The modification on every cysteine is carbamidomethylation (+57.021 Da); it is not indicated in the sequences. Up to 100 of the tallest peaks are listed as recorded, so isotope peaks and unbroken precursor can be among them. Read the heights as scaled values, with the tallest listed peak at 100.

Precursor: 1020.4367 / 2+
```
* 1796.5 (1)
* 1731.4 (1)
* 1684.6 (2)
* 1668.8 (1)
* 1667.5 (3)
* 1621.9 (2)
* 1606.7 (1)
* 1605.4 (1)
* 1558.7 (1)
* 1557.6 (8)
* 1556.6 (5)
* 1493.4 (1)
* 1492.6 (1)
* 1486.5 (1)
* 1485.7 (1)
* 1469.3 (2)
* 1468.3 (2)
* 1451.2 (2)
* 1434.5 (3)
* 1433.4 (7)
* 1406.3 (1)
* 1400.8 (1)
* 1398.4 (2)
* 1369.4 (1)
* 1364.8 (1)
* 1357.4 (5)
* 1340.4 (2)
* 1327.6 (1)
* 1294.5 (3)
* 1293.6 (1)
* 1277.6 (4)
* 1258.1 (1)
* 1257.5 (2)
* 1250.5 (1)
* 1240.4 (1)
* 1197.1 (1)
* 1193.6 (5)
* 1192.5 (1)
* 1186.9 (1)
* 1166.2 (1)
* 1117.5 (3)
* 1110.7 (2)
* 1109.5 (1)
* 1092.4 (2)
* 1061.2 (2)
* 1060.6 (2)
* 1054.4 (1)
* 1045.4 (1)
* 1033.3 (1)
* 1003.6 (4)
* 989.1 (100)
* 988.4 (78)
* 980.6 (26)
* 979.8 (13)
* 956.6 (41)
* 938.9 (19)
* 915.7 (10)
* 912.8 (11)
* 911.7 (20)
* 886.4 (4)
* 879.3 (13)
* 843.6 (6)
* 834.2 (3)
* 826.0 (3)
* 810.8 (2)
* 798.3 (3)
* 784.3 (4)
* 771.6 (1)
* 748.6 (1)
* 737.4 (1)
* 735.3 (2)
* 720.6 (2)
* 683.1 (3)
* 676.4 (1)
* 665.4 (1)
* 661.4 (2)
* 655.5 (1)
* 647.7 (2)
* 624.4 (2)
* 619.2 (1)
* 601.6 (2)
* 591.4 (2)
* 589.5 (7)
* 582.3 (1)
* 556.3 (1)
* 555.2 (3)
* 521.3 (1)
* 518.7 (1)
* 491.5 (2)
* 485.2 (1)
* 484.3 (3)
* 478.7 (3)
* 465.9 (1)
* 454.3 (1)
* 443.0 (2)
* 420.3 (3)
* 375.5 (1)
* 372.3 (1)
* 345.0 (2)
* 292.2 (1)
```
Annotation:
m/z 555.2: y10 2+
m/z 589.5: y5
m/z 826.0: y15-H2O 2+
m/z 980.6: y9
m/z 1117.5: b10
m/z 1277.6: b11
m/z 1433.4: b13-H2O
Peptide: AM(+31.99)HQAQTMEGCSSPM(+15.99)VVK
Estimated probability: 0.35
Neutral mass: 2038.859 Da

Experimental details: The sample is from Homo sapiens. The peptides come from proteins digested with trypsin. Fragments were measured at unit resolution, so match them within 0.5 m/z.